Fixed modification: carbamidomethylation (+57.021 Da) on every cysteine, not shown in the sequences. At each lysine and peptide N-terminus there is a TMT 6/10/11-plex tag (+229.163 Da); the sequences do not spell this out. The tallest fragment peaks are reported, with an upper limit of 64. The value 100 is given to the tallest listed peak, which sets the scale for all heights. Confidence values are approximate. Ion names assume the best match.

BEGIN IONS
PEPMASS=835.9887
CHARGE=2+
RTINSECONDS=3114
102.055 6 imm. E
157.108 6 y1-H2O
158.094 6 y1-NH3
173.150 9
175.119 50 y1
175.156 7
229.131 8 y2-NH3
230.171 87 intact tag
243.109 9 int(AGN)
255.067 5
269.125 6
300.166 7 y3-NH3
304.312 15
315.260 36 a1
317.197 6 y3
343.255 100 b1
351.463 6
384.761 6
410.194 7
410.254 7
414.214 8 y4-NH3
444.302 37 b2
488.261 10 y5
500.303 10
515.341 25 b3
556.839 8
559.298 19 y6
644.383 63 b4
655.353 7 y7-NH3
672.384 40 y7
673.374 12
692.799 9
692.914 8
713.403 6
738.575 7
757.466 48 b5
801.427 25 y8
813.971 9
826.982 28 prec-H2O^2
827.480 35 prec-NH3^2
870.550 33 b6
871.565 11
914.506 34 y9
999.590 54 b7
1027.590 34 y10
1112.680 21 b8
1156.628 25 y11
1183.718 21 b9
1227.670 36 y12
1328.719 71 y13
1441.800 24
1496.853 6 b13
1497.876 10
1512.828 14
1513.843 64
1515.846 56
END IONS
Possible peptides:
1. LTAEILELAGNAAR: near certain
Modified residues: only the fixed ones
Error: +3.8 ppm
Bond coverage: 11 of 13
Specificity: one end was not made by the enzyme
Order not fixed by the main ion series: G10-N11

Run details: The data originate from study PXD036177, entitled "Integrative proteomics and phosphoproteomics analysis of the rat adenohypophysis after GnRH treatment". The sample is from Rattus norvegicus. Protease used: trypsin. Run on Q Exactive HF, fragmented with HCD.